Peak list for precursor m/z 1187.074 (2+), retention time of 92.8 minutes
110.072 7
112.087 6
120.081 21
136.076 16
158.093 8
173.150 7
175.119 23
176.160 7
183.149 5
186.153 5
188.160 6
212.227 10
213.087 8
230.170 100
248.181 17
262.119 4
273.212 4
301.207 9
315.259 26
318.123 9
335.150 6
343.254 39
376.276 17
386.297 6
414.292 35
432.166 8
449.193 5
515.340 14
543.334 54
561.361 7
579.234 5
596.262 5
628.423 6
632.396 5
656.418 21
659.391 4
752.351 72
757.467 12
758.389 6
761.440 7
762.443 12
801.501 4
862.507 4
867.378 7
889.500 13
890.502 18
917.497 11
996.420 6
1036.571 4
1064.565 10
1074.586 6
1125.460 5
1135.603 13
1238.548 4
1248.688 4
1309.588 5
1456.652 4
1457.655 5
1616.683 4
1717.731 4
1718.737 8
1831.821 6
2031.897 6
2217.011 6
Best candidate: (tmt)-LAELTC(cam)FAIEEDGVFNC(cam)R
Conf.: near certain, 99%
Mods: a TMT 6/10/11-plex tag on the N-terminus, carbamidomethylation on C6 and carbamidomethylation on C17 | Calculated mass: 2372.1344 Da | Intensity explained: 74% | Bonds covered: 16 of 17 | Observed mass: 2372.133 Da
Ions assigned:
110.072 7 none
112.087 6 immonium R-NH3
120.081 21 immonium F
136.076 16 none
158.093 8 y1-NH3
173.150 7 none
175.119 23 y1
176.160 7 none
183.149 5 none
186.153 5 none
188.160 6 none
212.227 10 none
213.087 8 none
230.170 100 whole tag
248.181 17 none
262.119 4 int(FN)
273.212 4 none
301.207 9 none
315.259 26 a1
318.123 9 y2-NH3
335.150 6 y2
343.254 39 b1
376.276 17 none
386.297 6 a2
414.292 35 b2
432.166 8 y3-NH3
449.193 5 y3
515.340 14 a3
543.334 54 b3
561.361 7 none
579.234 5 y4-NH3
596.262 5 y4
628.423 6 a4
632.396 5 none
656.418 21 b4
659.391 4 none
752.351 72 y6
757.467 12 b5
758.389 6 none
761.440 7 none
762.443 12 none
801.501 4 none
862.507 4 none
867.378 7 y7
889.500 13 a6
890.502 18 none
917.497 11 b6
996.420 6 y8
1036.571 4 a7
1064.565 10 b7
1074.586 6 none
1125.460 5 y9
1135.603 13 b8
1238.548 4 y10
1248.688 4 b9
1309.588 5 y11
1456.652 4 y12
1457.655 5 y12 isotope
1616.683 4 y13
1717.731 4 y14
1718.737 8 y14 isotope
1831.821 6 none
2031.897 6 none
2217.011 6 none

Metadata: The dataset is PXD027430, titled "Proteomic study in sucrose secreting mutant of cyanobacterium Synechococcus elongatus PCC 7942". The sample is from Synechococcus elongatus PCC 7942 = FACHB-805. The sample: strain: PCC 7942. Enzyme: trypsin. Note that the instrument was Q Exactive HF.